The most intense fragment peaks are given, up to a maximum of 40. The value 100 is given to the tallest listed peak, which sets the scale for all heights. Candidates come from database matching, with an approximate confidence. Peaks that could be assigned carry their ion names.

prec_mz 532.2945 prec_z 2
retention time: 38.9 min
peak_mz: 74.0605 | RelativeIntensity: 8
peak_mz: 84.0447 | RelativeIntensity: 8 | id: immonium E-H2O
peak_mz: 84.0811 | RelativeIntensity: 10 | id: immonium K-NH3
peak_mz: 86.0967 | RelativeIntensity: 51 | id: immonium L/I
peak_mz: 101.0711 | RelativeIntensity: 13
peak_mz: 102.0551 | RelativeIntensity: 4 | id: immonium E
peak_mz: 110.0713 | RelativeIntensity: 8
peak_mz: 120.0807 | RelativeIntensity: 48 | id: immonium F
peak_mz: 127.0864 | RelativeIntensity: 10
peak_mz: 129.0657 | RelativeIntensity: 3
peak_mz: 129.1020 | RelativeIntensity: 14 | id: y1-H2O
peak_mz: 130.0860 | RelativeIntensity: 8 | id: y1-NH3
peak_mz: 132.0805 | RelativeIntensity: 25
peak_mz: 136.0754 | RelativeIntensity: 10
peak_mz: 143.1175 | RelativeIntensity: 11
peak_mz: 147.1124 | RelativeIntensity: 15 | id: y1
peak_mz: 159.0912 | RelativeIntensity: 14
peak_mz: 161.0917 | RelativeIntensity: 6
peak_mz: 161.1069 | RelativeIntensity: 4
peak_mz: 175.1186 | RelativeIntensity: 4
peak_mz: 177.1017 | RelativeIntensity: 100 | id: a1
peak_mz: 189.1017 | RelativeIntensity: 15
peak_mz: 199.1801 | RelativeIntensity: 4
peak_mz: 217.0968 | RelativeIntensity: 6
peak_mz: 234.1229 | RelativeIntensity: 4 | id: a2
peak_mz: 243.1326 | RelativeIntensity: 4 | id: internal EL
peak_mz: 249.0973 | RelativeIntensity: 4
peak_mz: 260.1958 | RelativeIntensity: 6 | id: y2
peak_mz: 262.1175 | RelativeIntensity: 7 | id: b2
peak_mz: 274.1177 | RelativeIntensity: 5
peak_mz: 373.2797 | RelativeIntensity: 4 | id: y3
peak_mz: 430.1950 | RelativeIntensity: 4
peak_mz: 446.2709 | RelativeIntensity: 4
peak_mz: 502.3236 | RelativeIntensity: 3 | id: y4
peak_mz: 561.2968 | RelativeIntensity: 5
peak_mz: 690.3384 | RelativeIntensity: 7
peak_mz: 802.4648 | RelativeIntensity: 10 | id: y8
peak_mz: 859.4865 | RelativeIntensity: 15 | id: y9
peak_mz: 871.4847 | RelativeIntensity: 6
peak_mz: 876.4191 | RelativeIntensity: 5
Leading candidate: (+57.02)-FGGGSVELLK
Confidence: likely

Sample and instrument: The sample: material: liver. The peptides result from digestion with trypsin. The peptide ions were fragmented by HCD.